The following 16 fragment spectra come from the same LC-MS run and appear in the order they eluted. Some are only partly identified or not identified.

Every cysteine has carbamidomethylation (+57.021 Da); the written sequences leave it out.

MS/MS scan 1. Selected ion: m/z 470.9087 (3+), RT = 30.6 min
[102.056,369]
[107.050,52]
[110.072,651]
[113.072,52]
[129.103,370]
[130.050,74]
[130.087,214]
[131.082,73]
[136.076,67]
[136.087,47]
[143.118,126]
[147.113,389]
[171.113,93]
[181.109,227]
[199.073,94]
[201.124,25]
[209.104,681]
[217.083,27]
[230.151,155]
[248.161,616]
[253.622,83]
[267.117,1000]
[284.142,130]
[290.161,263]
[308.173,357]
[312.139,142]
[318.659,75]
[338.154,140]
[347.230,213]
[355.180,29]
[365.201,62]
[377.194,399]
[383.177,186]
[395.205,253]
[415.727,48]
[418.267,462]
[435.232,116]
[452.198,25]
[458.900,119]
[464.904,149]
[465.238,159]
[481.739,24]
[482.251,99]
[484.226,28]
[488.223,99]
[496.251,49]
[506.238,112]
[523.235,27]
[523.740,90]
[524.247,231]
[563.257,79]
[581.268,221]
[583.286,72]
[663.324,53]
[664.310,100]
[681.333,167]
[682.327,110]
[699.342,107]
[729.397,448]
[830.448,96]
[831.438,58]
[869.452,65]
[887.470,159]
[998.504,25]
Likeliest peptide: EKHEVADRAGGNK [highly likely, 90%]
Molecular formula: C57H95N21O21 | Mass error: +2.2 ppm | Bonds covered: 4 of 12
Fragment assignments: y1 at 147.113, y2++ at 131.082, y9 at 887.470, b3 at 395.205, b4 at 524.247, y1-H2O at 129.103, y1-NH3 at 130.087, y9-H2O++ at 435.232, y10-H2O at 998.504, b3-H2O at 377.194, b4-H2O at 506.238, b4-H2O++ at 253.622, a1 at 102.056, a2 at 230.151, a4 at 496.251, prec-H2O+++ at 464.904, prec-NH3+++ at 465.238, immonium H at 110.072

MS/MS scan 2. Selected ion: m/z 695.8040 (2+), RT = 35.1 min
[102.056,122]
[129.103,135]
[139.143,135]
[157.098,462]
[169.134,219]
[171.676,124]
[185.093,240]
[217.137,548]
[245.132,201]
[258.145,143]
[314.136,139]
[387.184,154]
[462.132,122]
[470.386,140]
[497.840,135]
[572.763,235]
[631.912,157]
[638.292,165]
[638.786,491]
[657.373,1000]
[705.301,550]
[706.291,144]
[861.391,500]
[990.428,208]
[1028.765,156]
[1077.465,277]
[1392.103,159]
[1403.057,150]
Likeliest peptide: SPESEGVGAGDEEK [highly likely, 90%]
Molecular formula: C55H87N15O27 | Mass error: +2.8 ppm | Bonds covered: 5 of 13
Fragment assignments: y7 at 705.301, y9 at 861.391, y10 at 990.428, y11 at 1077.465, b2 at 185.093, b3 at 314.136, y1-H2O at 129.103, y2-H2O at 258.145, y3-H2O at 387.184, a2 at 157.098, immonium E at 102.056

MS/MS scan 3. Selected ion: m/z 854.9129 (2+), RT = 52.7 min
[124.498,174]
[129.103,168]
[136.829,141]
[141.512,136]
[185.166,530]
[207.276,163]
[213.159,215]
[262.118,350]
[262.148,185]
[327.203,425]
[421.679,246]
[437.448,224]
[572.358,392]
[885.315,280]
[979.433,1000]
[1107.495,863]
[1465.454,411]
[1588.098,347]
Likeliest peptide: LVNFQQSENTSANEK [highly likely, 90%]
Molecular formula: C71H113N21O28 | Mass error: +2.8 ppm | Bonds covered: 4 of 14
Fragment assignments: y9 at 979.433, y10 at 1107.495, b2 at 213.159, b3 at 327.203, y1-H2O at 129.103, a2 at 185.166, int(NF) at 262.118

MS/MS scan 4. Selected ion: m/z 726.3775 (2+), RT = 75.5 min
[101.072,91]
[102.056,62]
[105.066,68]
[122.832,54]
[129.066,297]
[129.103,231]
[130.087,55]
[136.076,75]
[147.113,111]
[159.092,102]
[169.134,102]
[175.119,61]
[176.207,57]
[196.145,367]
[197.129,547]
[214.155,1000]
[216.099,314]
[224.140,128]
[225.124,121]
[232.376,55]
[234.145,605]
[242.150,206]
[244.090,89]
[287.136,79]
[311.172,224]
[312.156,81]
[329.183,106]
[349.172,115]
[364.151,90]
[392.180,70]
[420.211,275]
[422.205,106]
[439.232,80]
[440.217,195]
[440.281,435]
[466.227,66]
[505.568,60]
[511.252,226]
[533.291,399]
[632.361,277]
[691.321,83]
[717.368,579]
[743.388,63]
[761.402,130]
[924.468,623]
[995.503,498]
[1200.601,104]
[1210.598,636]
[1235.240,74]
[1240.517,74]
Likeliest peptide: QISQAYEVLADSK [almost certain, 99%]
Molecular formula: C63H102N16O23 | Mass error: +6.9 ppm | Bonds covered: 11 of 12
Fragment assignments: y1 at 147.113, y2 at 234.145, y3 at 349.172, y4 at 420.211, y5 at 533.291, y6 at 632.361, y7 at 761.402, y8 at 924.468, y9 at 995.503, y11 at 1210.598, b2 at 242.150, b3 at 329.183, y1-H2O at 129.103, y1-NH3 at 130.087, y7-H2O at 743.388, b2-H2O at 224.140, b2-NH3 at 225.124, b3-H2O at 311.172, b3-NH3 at 312.156, b4-H2O at 439.232, b4-NH3 at 440.217, b5-NH3 at 511.252, b11-H2O at 1200.601, a1 at 101.072, a2 at 214.155, prec-H2O++ at 717.368, int(SQ) at 216.099, int(SQA) at 287.136, int(AYE) at 364.151, int(YEV) at 392.180, immonium E at 102.056, immonium Y at 136.076

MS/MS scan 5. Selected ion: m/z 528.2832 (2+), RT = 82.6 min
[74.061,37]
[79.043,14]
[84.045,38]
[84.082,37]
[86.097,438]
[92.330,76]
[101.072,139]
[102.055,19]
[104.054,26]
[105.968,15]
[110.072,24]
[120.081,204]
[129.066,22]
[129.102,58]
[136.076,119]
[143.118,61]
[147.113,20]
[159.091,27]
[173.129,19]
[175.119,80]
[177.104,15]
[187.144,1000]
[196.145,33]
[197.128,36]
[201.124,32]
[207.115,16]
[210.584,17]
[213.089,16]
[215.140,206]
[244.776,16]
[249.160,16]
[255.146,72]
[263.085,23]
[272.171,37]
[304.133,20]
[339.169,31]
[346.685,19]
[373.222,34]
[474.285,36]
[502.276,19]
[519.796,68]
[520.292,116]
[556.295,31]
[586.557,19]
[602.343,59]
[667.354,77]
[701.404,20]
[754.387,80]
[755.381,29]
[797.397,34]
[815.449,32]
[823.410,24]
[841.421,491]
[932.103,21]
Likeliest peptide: TLSSFFTPR [almost certain, 99%]
Molecular formula: C49H74N12O14 | Mass error: +6.7 ppm | Bonds covered: 7 of 8
Fragment assignments: y1 at 175.119, y2 at 272.171, y3 at 373.222, y4 at 520.292, y5 at 667.354, y6 at 754.387, y7 at 841.421, b2 at 215.140, y2-NH3 at 255.146, y4-H2O at 502.276, y7-H2O at 823.410, b2-H2O at 197.128, a1 at 74.061, a2 at 187.144, int(LS-CO) at 173.129, int(LS) at 201.124, immonium L/I at 86.097, immonium F at 120.081

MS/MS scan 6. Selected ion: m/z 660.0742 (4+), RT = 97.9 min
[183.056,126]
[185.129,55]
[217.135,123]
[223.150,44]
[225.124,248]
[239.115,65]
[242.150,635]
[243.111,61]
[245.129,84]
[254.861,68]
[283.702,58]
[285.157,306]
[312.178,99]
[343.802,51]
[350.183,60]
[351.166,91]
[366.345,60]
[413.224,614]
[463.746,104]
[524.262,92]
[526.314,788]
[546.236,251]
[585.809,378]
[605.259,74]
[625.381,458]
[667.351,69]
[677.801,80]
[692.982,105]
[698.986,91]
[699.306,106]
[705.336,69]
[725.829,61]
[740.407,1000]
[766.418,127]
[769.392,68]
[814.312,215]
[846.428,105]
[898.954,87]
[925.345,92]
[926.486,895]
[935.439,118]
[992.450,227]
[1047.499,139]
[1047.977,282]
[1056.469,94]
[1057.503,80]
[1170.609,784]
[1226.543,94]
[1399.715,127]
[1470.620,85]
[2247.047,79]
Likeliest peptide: LQNGLQDCATHTQPFWDVLTHR [almost certain, 99%]
Molecular formula: C115H173N35O35S | Mass error: +4.7 ppm | Bonds covered: 11 of 21
Fragment assignments: y2 at 312.178, y3 at 413.224, y4 at 526.314, y5 at 625.381, y6 at 740.407, y7 at 926.486, y7++ at 463.746, y9 at 1170.609, y9++ at 585.809, y11 at 1399.715, y16++ at 992.450, b2 at 242.150, b7 at 769.392, y14-NH3++ at 846.428, b2-NH3 at 225.124, b13-NH3++ at 725.829, b18-NH3++ at 1047.977, int(PF-CO) at 217.135, int(TH) at 239.115, int(QN) at 243.111, int(PF) at 245.129, int(NGL) at 285.157, int(PFWD) at 546.236

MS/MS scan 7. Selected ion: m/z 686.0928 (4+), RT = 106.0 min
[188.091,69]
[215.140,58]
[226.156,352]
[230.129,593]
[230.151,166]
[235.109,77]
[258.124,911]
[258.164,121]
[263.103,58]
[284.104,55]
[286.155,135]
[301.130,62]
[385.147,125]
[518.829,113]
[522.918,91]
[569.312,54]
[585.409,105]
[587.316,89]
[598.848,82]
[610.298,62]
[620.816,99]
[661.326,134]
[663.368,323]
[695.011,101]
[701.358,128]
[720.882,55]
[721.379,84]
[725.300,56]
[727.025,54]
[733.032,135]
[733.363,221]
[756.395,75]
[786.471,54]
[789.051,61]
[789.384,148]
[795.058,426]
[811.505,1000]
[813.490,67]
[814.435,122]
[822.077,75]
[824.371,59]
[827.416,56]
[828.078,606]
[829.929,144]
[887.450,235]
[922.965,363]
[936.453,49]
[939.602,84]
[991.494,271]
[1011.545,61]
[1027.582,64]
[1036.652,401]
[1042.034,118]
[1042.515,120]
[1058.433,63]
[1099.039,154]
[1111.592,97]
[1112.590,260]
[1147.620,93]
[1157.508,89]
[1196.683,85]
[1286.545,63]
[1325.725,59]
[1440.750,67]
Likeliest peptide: FDPASSSYSLAMHSLPHVINPVESR [highly likely, 90%]
Molecular formula: C121H185N33O38S | Mass error: +5.2 ppm | Bonds covered: 5 of 24
Fragment assignments: y5 at 587.316, y6 at 701.358, y7 at 814.435, y10 at 1147.620, b2 at 263.103, y5-H2O at 569.312, a2 at 235.109

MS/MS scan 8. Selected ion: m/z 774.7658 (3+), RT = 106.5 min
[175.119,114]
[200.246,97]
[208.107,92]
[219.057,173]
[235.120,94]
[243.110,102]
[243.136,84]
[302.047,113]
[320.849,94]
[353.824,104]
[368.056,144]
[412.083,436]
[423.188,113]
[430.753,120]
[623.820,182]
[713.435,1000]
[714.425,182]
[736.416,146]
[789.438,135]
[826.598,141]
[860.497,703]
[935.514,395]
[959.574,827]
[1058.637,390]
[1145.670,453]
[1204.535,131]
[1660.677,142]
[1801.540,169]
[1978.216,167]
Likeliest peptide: HPILQFAQNQSVVFPQITVR [highly likely, 90%]
Molecular formula: C107H168N30O28 | Mass error: +4.8 ppm | Bonds covered: 9 of 19
Fragment assignments: y1 at 175.119, y6 at 713.435, y7 at 860.497, y7++ at 430.753, y8 at 959.574, y9 at 1058.637, y10 at 1145.670, b2 at 235.120, b6 at 736.416, b8 at 935.514, b7-H2O at 789.438, b11-H2O++ at 623.820, int(QN) at 243.110

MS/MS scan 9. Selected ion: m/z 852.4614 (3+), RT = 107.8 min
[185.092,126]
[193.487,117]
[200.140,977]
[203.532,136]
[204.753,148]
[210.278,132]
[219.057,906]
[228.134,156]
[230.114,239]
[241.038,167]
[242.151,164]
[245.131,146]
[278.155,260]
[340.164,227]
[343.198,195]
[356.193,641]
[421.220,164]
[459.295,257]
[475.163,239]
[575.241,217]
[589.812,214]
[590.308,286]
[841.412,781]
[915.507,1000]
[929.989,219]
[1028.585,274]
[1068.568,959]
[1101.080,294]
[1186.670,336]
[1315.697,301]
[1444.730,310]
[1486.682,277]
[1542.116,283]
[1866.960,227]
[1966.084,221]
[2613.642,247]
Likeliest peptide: NLQTQLTALQEEGTLGVYHAQLK [highly likely, 90%]
Molecular formula: C112H183N31O37 | Mass error: +9.1 ppm | Bonds covered: 8 of 22
Fragment assignments: y4 at 459.295, y8 at 915.507, y9 at 1028.585, y11 at 1186.670, y12 at 1315.697, y13 at 1444.730, b2 at 228.134, b3 at 356.193, a2 at 200.140, int(LQT) at 343.198

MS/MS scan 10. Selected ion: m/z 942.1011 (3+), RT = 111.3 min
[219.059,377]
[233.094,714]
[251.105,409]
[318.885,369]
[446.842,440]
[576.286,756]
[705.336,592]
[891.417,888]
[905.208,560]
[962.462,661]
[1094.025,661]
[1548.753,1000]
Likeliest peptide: YSSANDWTVDHPQTLFAWEGACIR [highly likely, 90%]
Molecular formula: C126H178N34O39S | Mass error: +3.7 ppm | Bonds covered: 7 of 23
Fragment assignments: y5 at 576.286, y6 at 705.336, y7 at 891.417, y8 at 962.462, y13 at 1548.753, y18++ at 1094.025, b2 at 251.105, b2-H2O at 233.094

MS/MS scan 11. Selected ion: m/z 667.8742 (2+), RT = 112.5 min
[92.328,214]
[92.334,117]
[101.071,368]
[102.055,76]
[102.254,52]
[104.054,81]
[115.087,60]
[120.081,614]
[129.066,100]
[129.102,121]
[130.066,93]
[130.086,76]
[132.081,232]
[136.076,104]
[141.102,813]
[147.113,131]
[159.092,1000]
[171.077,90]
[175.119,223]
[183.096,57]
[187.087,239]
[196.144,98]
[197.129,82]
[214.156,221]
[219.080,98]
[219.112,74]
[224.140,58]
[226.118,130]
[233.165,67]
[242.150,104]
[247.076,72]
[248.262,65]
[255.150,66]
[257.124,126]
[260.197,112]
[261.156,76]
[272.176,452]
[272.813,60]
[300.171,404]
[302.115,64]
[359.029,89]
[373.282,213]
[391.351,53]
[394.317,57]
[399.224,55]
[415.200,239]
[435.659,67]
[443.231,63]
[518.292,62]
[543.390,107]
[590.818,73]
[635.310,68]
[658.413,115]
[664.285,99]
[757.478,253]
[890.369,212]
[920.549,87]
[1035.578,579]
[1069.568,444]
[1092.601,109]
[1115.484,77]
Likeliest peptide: LWDYVDGILIK [almost certain, 99%]
Molecular formula: C65H99N13O17 | Mass error: +4.2 ppm | Bonds covered: 8 of 10
Fragment assignments: y1 at 147.113, y2 at 260.197, y3 at 373.282, y5 at 543.390, y6 at 658.413, y7 at 757.478, y8 at 920.549, y9 at 1035.578, y9++ at 518.292, b2 at 300.171, b3 at 415.200, y1-H2O at 129.102, y1-NH3 at 130.086, a2 at 272.176, int(DGIL) at 399.224, immonium Y at 136.076, immonium W at 159.092

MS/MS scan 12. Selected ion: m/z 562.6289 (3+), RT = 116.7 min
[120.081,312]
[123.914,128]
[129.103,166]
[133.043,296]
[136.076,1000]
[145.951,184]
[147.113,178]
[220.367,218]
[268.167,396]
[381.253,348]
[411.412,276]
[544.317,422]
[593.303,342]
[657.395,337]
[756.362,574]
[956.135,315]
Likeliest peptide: IPAVLYLCYTDVMK [highly likely, 90%]
Molecular formula: C78H124N16O21S2 | Mass error: +4.8 ppm | Bonds covered: 5 of 13
Fragment assignments: y1 at 147.113, y5 at 593.303, y6 at 756.362, b4 at 381.253, b6 at 657.395, y1-H2O at 129.103, int(PAV) at 268.167, int(PAVLY) at 544.317, immonium C(cam) at 133.043, immonium Y at 136.076

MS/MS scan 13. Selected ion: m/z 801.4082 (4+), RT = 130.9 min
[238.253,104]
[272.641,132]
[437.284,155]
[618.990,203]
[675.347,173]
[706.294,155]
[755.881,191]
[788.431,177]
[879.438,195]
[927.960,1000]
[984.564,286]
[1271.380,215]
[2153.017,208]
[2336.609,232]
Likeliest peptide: LVGEFLEVTCISPTFICDHPQIMSPLAK [about even, 60%]; alternatively anything else [about even, 40%]
Fragment assignments: y9 at 984.564, y15++ at 879.438, y16++ at 927.960, y16+++ at 618.990, b7 at 788.431

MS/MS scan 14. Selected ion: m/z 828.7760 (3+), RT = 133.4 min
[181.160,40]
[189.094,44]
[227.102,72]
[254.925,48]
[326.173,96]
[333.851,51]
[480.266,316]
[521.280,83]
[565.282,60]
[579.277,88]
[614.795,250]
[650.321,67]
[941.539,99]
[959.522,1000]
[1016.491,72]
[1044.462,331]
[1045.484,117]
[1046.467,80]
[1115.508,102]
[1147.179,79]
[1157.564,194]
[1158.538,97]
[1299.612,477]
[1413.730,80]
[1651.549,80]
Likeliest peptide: TLSAEHEEFIAALIPEVILCTK [highly likely, 90%]
Molecular formula: C112H182N26O35S | Mass error: +3.2 ppm | Bonds covered: 6 of 21
Fragment assignments: y4 at 521.280, y8 at 959.522, y8++ at 480.266, b9 at 1044.462, b10 at 1157.564, b10++ at 579.277, b11++ at 614.795, b12 at 1299.612, b12++ at 650.321, int(PE) at 227.102, int(PEV) at 326.173

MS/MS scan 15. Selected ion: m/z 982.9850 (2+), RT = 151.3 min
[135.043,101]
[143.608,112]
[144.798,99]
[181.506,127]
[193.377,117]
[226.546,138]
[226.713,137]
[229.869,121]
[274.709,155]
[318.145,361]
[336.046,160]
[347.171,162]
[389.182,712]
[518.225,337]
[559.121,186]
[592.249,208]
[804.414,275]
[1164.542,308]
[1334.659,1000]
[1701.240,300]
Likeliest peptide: (+42.01)-AGFAEIGLSSWLVEQCR [highly likely, 90%]
Molecular formula: C87H133N23O27S | Mass error: +4.7 ppm | Bonds covered: 7 of 16
Fragment assignments: y4 at 592.249, y6 at 804.414, y9 at 1164.542, y11 at 1334.659, b3 at 318.145, b4 at 389.182, b5 at 518.225

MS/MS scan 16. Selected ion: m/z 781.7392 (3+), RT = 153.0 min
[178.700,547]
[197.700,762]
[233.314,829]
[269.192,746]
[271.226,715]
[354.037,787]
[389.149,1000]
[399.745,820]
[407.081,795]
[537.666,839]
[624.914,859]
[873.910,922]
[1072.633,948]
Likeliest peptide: (-17.03)-QYNENSPQVVECLVVLEVLK [about even, 60%]; alternatively anything else [about even, 40%]
Fragment assignments: y9 at 1072.633, b3 at 389.149

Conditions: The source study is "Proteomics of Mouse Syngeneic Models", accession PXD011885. The sample was prepared from Mus musculus. Lysis in 100 mM sodium carbonate; 20,000 g pellet as membrane fraction solubilised in RIPA; FASP digestion with trypsin/LysC; nano-LC C18 EASY-Spray column on Q Exactive, label-free (LFQ). Enzyme used for proteolysis: trypsin. Precursors were fragmented using HCD; instrument: Q Exactive.